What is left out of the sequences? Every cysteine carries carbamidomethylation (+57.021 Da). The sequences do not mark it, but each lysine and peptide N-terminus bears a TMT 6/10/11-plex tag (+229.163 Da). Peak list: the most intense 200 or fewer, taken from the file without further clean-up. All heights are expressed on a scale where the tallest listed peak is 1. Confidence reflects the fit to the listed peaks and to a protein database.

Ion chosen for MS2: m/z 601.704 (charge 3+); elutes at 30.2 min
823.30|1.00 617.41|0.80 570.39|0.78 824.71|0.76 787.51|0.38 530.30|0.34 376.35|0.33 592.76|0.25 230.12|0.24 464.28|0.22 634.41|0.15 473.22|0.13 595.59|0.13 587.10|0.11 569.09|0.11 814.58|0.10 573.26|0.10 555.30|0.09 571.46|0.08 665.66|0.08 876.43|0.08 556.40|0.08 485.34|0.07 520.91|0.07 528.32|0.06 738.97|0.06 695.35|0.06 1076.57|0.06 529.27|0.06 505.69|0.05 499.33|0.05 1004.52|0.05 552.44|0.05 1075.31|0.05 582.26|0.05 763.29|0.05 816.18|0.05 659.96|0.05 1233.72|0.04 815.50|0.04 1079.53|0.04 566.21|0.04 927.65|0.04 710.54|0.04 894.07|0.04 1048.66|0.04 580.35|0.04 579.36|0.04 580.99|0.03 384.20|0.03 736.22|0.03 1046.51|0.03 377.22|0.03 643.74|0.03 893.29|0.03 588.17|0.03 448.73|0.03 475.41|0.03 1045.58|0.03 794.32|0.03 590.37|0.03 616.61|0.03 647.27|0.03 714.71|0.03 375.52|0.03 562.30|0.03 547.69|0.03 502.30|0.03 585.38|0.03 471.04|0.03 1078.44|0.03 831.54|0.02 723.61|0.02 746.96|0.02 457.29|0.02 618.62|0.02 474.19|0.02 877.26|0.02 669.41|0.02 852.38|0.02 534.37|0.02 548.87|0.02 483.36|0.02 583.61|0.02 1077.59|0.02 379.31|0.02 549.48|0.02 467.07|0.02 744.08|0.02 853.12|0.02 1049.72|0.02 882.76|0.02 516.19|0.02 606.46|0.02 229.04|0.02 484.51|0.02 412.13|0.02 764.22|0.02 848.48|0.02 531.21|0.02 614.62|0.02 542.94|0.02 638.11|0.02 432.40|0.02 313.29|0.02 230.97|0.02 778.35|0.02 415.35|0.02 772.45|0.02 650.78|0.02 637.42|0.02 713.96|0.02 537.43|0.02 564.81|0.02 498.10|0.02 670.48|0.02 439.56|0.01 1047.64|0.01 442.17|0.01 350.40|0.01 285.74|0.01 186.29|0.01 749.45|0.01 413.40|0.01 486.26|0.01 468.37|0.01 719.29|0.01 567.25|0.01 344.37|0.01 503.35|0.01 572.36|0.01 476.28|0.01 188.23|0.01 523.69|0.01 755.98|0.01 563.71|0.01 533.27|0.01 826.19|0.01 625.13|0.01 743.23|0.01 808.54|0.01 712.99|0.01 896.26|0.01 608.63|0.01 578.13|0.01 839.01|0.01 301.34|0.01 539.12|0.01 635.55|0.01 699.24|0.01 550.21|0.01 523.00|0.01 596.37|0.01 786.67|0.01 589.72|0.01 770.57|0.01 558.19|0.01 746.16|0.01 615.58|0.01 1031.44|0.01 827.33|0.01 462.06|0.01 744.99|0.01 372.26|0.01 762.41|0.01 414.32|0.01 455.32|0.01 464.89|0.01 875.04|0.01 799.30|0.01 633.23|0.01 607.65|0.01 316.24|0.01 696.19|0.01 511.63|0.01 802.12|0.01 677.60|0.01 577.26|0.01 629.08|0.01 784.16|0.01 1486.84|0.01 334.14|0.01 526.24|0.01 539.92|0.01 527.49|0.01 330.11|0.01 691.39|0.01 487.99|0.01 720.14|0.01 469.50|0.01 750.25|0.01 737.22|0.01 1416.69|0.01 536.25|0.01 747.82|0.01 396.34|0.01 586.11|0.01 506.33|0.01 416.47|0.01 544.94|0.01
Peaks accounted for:
376.35 → y_1
473.22 → y_2
570.39 → y_3
927.65 → y_4
464.28 → y_4²⁺
520.91 → y_5²⁺
659.96 → y_7²⁺
710.54 → y_8²⁺
738.97 → y_9²⁺
384.20 → b_2
485.34 → b_3
876.43 → b_6
1233.72 → b_7
617.41 → b_7²⁺
665.66 → b_8²⁺
457.29 → a_3
377.22 → y_1 isotope
474.19 → y_2 isotope
486.26 → b_3 isotope
571.46 → y_3 isotope
877.26 → b_6 isotope
What it could be: {"PGTDYLKPPK": "99%"}
Molecular formula: C76[13C]12H142N15[15N]3O21
Share of listed intensity explained: 30%
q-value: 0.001

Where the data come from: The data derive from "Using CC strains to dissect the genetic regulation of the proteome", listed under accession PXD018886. Sample species: Mus musculus. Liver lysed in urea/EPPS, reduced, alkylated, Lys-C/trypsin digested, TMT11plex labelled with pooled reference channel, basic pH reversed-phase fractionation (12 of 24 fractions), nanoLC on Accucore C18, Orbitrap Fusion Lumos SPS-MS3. Sample conditions: material: liver; strain: Collaborative Cross inbred strains (mixed); mixed: 10 Collaborative Cross mice of both sexes plus pooled reference channel. Proteins were cut into peptides with trypsin. Note that the data were acquired on Orbitrap Fusion Lumos with CID fragmentation. Fragment m/z values are accurate only to about 0.5.